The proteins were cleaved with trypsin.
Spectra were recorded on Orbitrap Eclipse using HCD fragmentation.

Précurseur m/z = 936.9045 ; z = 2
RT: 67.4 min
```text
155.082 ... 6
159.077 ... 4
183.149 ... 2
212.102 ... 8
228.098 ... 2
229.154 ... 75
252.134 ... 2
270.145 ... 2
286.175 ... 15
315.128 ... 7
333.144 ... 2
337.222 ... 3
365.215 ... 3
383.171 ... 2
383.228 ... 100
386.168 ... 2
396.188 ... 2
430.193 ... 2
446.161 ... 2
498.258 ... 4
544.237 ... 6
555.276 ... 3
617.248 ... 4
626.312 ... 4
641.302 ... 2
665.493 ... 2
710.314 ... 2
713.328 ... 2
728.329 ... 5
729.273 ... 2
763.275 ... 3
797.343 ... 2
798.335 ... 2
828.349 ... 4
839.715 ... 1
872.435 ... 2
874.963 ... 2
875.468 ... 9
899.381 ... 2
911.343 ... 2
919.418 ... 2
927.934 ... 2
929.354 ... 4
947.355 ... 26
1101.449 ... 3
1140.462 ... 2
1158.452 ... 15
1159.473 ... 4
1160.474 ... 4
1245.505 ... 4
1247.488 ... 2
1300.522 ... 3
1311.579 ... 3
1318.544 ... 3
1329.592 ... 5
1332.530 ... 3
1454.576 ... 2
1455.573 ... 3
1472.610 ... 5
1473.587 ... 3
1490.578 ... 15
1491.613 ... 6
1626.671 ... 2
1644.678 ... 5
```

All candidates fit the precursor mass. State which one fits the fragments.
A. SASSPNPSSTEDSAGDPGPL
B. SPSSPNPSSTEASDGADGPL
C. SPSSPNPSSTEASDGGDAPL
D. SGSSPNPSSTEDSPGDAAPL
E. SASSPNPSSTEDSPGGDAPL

The peptide is SASSPNPSSTEDSAGDPGPL (A).

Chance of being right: 99%
Marked peaks: 155.082 internal PG, 159.077 b2, 212.102 internal PN, 228.098 b3-H2O, 229.154 y2, 252.134 internal PGP, 286.175 y3, 315.128 b4-H2O, 333.144 b4, 383.228 y4, 386.168 internal SSPN, 396.188 internal SPNP, 430.193 b5, 498.258 y5, 544.237 b6, 555.276 y6, 626.312 y7, 641.302 b7, 710.314 b8-H2O, 728.329 b8, 797.343 b9-H2O, 798.335 b9-NH3, 899.381 b10-NH3, 1160.474 b12, 1247.488 b13, 1300.522 b14-H2O, 1311.579 y14-H2O, 1318.544 b14, 1329.592 y14, 1473.587 b16-NH3, 1490.578 b16, 1626.671 b18-H2O, 1644.678 b18